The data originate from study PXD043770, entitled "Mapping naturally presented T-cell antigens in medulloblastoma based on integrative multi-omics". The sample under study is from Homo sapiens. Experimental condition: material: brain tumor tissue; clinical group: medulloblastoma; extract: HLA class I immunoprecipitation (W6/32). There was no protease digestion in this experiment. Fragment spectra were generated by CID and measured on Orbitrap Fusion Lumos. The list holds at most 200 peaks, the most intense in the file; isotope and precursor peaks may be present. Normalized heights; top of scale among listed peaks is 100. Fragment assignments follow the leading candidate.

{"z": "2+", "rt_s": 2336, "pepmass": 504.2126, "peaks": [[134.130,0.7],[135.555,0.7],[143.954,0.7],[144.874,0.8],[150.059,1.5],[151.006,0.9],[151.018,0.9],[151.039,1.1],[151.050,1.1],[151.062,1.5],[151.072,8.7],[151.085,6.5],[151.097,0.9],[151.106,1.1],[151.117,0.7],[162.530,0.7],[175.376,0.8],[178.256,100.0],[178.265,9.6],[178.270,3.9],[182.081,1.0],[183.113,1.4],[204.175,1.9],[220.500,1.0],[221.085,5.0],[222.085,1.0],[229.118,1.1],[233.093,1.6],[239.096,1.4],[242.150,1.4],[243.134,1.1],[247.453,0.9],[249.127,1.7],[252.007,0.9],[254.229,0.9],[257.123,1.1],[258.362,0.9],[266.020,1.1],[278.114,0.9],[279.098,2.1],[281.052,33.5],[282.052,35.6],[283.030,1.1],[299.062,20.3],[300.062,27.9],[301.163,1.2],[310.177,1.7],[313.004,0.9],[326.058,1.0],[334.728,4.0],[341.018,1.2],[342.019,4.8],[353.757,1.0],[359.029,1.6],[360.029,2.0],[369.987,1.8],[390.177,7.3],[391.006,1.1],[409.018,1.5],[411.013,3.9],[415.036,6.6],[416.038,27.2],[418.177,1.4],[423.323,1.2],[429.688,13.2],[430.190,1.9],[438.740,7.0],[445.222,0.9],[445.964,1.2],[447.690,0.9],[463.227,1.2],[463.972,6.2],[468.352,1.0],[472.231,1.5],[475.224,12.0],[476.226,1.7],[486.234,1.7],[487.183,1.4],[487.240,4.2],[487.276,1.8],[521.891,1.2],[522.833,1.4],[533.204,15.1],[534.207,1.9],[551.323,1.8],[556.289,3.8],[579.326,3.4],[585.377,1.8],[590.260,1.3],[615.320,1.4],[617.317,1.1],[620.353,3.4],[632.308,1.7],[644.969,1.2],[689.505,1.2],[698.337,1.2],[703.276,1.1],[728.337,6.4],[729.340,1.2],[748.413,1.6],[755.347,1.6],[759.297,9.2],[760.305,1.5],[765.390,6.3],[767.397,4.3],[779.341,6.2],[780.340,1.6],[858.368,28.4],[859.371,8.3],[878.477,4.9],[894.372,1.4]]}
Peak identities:
  150.059 y1
  249.127 y2
  418.177 b4
  475.224 y4
  476.226 y4 13C
  533.204 b5
  534.207 b5 13C
  759.297 b7
  760.305 b7 13C
  858.368 b8
  859.371 b8 13C
First choice: AAM(+15.99)QDPEVM (very likely)
Mods: oxidation on M3
Calculated mass: 1006.4100 Da
Precursor mass error: +0.7 ppm
Backbone bonds with an ion: 4 of 8
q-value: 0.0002
Measured neutral mass: 1006.411 Da
Residues the ladder does not order: A1-Q4, P6-E7